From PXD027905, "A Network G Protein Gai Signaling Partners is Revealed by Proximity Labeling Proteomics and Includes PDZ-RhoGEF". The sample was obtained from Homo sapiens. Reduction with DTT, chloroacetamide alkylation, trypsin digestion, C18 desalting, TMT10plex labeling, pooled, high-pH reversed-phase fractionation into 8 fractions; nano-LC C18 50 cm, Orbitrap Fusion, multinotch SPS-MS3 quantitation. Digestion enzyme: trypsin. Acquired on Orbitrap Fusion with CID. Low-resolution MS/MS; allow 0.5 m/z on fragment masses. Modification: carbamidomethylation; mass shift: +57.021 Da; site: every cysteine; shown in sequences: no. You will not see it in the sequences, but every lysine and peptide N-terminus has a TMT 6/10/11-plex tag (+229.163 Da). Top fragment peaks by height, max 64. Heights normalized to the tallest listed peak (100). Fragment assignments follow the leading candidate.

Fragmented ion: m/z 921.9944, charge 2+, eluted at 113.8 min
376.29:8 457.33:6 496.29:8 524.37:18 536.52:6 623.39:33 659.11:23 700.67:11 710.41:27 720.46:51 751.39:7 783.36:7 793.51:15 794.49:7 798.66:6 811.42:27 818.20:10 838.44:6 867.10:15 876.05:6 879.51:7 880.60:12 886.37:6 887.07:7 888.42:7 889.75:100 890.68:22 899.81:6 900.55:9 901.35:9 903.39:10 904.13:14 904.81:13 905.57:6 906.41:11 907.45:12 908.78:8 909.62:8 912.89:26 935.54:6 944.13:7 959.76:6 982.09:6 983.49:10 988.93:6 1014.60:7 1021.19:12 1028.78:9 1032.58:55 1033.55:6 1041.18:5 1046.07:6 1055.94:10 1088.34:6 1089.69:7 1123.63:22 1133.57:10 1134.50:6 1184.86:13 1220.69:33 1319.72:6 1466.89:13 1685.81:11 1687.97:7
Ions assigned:
y1+ +K 376.29
y2+ +C 536.52
y4+ +PS 720.46
y6+ +SQ 935.54
y7+ +P 1032.58
y8+ +T 1133.57
y9+ +S 1220.69
y10+ +V 1319.72
y11+ +F 1466.89
b2+ +FF 524.37
b4+ +VS 710.41
b5+ +T 811.42
b8+ +PSQ 1123.63
y7-H2O+ 1014.60
b5-H2O+ 793.51
a2+ 496.29
a5+ 783.36
a6+ 880.60
y3+ or b3+ 623.39
precursor-H2O++ 912.89
y7+ 13C 1033.55
y8+ 13C 1134.50
Proposed sequence: FFVSTPSQPSCK
Confidence in the match: 0.99
Formula: C78[13C]8H133N17[15N]2O23S; Monoisotopic mass: 1841.9752 Da; Error: -0.5 ppm; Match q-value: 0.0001; From protein: Transient receptor potential cation channel subfamily M member 7 (TRPM7, Q96QT4); Location: 1401-1412; Taxon: Homo sapiens; Stretches of unproven order: S7-Q8, P9-S10